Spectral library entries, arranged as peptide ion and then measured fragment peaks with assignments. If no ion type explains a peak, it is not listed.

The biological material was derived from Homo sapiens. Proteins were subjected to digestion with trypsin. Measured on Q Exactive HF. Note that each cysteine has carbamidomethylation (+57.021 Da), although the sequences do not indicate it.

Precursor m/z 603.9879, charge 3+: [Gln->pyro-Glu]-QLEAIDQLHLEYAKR
[
m/z: 102.056 rel: 56 assignment: imm E
m/z: 110.072 rel: 34 assignment: imm H
m/z: 136.076 rel: 15 assignment: imm Y
m/z: 175.120 rel: 43 assignment: y1
m/z: 197.128 rel: 62 assignment: a2
m/z: 201.087 rel: 15 assignment: internal EA
m/z: 225.123 rel: 52 assignment: b2
m/z: 244.093 rel: 30 assignment: internal DQ
m/z: 251.151 rel: 10 assignment: internal LH
m/z: 326.170 rel: 9 assignment: a3
m/z: 354.165 rel: 71 assignment: b3
m/z: 357.175 rel: 10 assignment: internal IDQ
m/z: 458.755 rel: 35 assignment: y7²⁺
m/z: 494.236 rel: 9 assignment: internal DQLH
m/z: 636.837 rel: 100 assignment: y10²⁺
m/z: 666.353 rel: 43 assignment: y5
m/z: 693.379 rel: 33 assignment: y11²⁺
m/z: 728.898 rel: 36 assignment: y12²⁺
m/z: 779.438 rel: 51 assignment: y6
m/z: 916.500 rel: 61 assignment: y7
m/z: 1029.580 rel: 15 assignment: y8
]
Reliability: 0.99